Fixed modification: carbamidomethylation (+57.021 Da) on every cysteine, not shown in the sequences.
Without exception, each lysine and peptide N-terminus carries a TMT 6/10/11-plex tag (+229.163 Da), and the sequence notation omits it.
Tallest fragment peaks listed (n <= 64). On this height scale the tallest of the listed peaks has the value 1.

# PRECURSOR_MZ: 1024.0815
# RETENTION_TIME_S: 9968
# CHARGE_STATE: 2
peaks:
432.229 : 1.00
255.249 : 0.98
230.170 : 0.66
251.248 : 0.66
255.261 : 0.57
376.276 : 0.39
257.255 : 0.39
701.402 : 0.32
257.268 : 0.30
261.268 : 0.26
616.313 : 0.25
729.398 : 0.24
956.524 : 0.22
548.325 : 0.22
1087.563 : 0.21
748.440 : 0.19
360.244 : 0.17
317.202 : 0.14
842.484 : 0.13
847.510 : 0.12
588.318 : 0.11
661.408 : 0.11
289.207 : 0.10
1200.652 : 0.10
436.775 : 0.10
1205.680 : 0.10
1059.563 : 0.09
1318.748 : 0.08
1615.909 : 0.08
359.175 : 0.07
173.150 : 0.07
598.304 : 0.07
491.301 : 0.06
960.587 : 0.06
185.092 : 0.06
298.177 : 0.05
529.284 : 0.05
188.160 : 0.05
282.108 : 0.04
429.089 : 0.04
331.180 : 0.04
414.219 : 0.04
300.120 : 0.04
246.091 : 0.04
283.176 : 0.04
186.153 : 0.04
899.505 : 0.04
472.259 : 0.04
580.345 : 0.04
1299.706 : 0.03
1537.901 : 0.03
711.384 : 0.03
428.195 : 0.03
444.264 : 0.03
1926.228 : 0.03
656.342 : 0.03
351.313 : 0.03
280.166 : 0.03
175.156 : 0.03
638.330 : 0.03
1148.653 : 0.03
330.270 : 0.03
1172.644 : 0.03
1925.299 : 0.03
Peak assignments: 376.276 y1 +K | 491.301 y2 +D | 548.325 y3 +G | 661.408 y4 +I | 748.440 y5 +S | 847.510 y6 +V | 960.587 y7 +I | 1148.653 y9 +GM | 1205.680 y10 +G | 1318.748 y11 +L | 317.202 b1 +S | 432.229 b2 +D | 529.284 b3 +P | 616.313 b4 +S | 729.398 b5 +I | 842.484 b6 +L | 899.505 b7 +G | 956.524 b8 +G | 1087.563 b9 +M | 1200.652 b10 +I | 1299.706 b11 +V | 414.219 b2-H2O | 598.304 b4-H2O | 711.384 b5-H2O | 289.207 a1 | 588.318 a4 | 701.402 a5 | 1059.563 a9 | 185.092 internal-PS | 246.091 internal-GGM | 280.166 internal-PSI-H2O | 282.108 internal-DPS-H2O | 298.177 internal-PSI | 300.120 internal-DPS | 359.175 internal-LGGM | 230.170 whole tag
Peptide: SDPSILGGMIVSIGDK
Posterior probability: 0.99
Formula: C84[13C]8H157N19[15N]2O28S
Calculated mass: 2046.1437 Da
Mass error: +2.3 ppm
Bonds covered: 15 of 15
Neutral mass: 2046.148 Da
Order not shown by the fragments: none

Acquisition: Material from Cyprinodon variegatus was analysed. Cleavage enzyme: trypsin. Analysis was carried out on LTQ Orbitrap Elite.